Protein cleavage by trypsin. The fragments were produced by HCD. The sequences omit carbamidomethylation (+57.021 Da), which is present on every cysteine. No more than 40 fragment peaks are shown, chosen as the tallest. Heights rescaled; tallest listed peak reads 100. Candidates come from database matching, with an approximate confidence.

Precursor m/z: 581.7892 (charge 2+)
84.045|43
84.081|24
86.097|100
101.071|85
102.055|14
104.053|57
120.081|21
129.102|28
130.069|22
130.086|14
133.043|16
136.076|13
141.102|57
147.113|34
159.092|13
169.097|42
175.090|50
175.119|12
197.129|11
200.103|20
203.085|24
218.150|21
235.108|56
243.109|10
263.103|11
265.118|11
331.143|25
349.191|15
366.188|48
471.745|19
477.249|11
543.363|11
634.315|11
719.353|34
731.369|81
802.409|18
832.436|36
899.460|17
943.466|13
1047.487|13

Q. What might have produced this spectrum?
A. MAQLNQQMAK
Conf.: confident

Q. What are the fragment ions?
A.
| m/z | ion |
|---|---|
| 84.05 | immonium Q-NH3 |
| 84.08 | immonium K-NH3 |
| 86.10 | immonium L/I |
| 101.07 | immonium Q |
| 104.05 | immonium M |
| 129.10 | y1-H2O |
| 130.09 | y1-NH3 |
| 147.11 | y1 |
| 175.09 | a2 |
| 203.09 | b2 |
| 218.15 | y2 |
| 331.14 | b3 |
| 349.19 | y3 |
| 477.25 | y4 |
| 719.35 | y6 |
| 832.44 | y7 |
| 943.47 | y8-NH3 |

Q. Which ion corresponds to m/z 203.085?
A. m/z 203.085 represents b2, namely the first 2 residues (MA), charge 1+.

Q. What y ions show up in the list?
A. y1, y2, y3, y4, y6 and y7.